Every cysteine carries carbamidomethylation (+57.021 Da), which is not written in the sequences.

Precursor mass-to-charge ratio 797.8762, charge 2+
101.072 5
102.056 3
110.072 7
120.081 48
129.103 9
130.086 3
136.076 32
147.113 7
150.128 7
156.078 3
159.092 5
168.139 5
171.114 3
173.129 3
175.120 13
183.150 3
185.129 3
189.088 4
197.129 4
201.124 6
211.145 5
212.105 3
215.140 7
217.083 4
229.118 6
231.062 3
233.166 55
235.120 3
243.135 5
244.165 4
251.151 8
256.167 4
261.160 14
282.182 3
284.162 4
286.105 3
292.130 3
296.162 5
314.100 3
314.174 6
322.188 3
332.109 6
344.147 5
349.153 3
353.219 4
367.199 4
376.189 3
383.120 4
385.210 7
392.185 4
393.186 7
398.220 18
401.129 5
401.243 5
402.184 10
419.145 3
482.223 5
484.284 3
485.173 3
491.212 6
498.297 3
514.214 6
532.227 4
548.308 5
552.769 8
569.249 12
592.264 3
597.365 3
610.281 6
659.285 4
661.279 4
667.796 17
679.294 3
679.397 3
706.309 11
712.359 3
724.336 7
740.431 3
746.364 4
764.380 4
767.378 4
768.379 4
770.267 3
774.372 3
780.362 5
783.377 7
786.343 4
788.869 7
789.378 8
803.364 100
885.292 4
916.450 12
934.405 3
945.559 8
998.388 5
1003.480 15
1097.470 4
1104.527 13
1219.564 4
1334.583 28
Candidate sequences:
1) FLN[Deamidated]DTSLPHSCFR (prob. 99%)
Mods: deamidation on N3
Chemical formula: C70H103N19O22S
Theoretical neutral mass: 1593.7246 Da
Mass error: +8.3 ppm
Bond coverage: 12 of 12
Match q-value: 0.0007
From protein: Unconventional myosin-Ib (MYO1B, O43795)
Location: 499-511
Order not fixed by the main ion series: none
Peak assignments: 110.072 [immonium H]; 120.081 [immonium F]; 173.129 [SL-CO internal]; 175.120 [y1]; 183.150 [LP-CO internal]; 189.088 [TS internal]; 201.124 [SL internal]; 211.145 [LP internal]; 217.083 [DT internal]; 229.118 [LN[Deamidated] internal]; 231.062 [N[Deamidated]D internal]; 233.166 [a2]; 235.120 [PH internal]; 261.160 [b2]; 314.100 [N[Deamidated]DT-H2O internal]; 322.188 [y2]; 332.109 [N[Deamidated]DT internal]; 344.147 [LN[Deamidated]D internal]; 376.189 [b3]; 402.184 [y6++]; 419.145 [N[Deamidated]DTS internal]; 482.223 [y3]; 491.212 [b4]; 552.769 [y9++]; 569.249 [y4]; 592.264 [b5]; 610.281 [y10++]; 659.285 [y11-NH3++]; 661.279 [b6-H2O]; 667.796 [y11++]; 679.294 [b6]; 706.309 [y5]; 724.336 [y12++]; 774.372 [b7-H2O]; 786.343 [y6-NH3]; 788.869 [p-H2O++]; 789.378 [p-H2O++ isotope]; 803.364 [y6]; 916.450 [y7]; 1003.480 [y8]; 1104.527 [y9]; 1219.564 [y10]; 1334.583 [y11]

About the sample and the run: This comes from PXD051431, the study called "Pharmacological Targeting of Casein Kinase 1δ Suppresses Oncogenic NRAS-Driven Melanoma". Sample origin: Homo sapiens. Sample details: strain: SK-MEL-103; material: cells; treatment: bait: FLAG-S-NRAS Q61R; extract: tandem affinity purification (anti-FLAG then S-protein). Proteins were digested with trypsin. The measurements used Q Exactive as the mass spectrometer and HCD for fragmentation.